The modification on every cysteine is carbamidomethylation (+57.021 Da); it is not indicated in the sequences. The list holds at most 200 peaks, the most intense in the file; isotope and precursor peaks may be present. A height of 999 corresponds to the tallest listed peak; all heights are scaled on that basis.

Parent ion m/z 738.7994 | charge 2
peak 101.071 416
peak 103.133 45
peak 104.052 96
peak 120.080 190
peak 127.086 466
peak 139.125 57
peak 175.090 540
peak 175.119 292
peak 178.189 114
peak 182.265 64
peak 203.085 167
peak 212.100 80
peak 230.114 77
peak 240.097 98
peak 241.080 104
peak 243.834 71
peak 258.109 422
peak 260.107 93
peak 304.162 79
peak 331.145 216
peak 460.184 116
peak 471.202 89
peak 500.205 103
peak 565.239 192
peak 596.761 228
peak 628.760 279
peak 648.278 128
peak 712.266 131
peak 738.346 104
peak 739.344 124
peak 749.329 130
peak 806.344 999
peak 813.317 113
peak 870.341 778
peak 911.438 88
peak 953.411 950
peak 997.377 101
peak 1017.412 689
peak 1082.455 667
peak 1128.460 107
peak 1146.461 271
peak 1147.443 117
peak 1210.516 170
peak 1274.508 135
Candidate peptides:
* AMQEFGTM(ox)CTER [almost certain]
PTMs: oxidation on M8; Chemical formula: C58H93N17O22S3; Monoisotopic mass: 1475.5843 Da; Mass error: -0.1 ppm; Share of listed intensity explained: 80%; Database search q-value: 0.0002; Precursor neutral mass: 1475.584 Da
Assigned peaks: Imm-Q = 101.07; Imm-M = 104.05; Imm-F = 120.08; a2 = 175.09; y1 = 175.12; b2 = 203.09; int. QE-CO = 230.11; int. QE-H2O = 240.10; int. QE = 258.11; int. MQ = 260.11; y2 = 304.16; b3 = 331.15; b4 = 460.18; y8-H2O(2+) = 500.21; y4 = 565.24; y10-H2O(2+) = 628.76; y5-CH4SO = 648.28; y5 = 712.27; y7-CH4SO = 806.34; y6 = 813.32; y7 = 870.34; y8-CH4SO = 953.41; y8 = 1017.41; y9-CH4SO = 1082.46; y9 = 1146.46; y10-CH4SO = 1210.52; y10 = 1274.51

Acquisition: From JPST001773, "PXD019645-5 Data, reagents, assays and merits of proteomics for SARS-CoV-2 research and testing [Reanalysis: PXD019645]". Enzymatic digestion was performed using trypsin. The instrument used was Orbitrap Fusion Lumos.